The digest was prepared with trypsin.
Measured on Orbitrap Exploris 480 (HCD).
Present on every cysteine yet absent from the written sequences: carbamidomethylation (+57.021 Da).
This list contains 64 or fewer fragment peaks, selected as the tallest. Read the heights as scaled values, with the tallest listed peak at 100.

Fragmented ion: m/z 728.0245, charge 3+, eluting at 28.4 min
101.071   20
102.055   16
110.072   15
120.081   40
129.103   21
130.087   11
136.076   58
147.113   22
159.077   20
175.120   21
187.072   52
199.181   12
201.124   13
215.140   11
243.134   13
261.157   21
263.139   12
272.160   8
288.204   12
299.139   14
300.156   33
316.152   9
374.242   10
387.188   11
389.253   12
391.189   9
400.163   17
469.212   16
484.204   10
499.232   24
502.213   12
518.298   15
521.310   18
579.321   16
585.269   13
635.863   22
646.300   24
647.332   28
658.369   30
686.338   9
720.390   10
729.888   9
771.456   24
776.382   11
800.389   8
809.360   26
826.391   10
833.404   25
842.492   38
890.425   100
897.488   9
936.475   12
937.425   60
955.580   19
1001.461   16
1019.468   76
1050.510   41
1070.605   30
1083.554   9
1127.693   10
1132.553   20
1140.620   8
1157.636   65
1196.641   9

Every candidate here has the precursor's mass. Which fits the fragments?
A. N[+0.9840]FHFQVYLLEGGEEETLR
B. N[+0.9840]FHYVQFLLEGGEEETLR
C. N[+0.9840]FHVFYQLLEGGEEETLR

C; N[+0.9840]FHVFYQLLEGGEEETLR.

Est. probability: 0.95
Labelled peaks: 175.12 -> y1+, 288.20 -> y2+, 389.25 -> y3+, 518.30 -> y4+, 647.33 -> y5+, 776.38 -> y6+, 833.40 -> y7+, 890.43 -> y8+, 1019.47 -> y9+, 1132.55 -> y10+, 400.16 -> b3+, 499.23 -> b4+, 646.30 -> b5+, 809.36 -> b6+, 937.43 -> b7+, 469.21 -> b7++, 1050.51 -> b8+, 1001.46 -> y9-H2O+, 159.08 -> internal EG-CO, 187.07 -> internal EG, 215.14 -> internal TL, 243.13 -> internal LE, 300.16 -> internal LEG, 101.07 -> imm(Q), 102.06 -> imm(E), 110.07 -> imm(H), 120.08 -> imm(F), 136.08 -> imm(Y)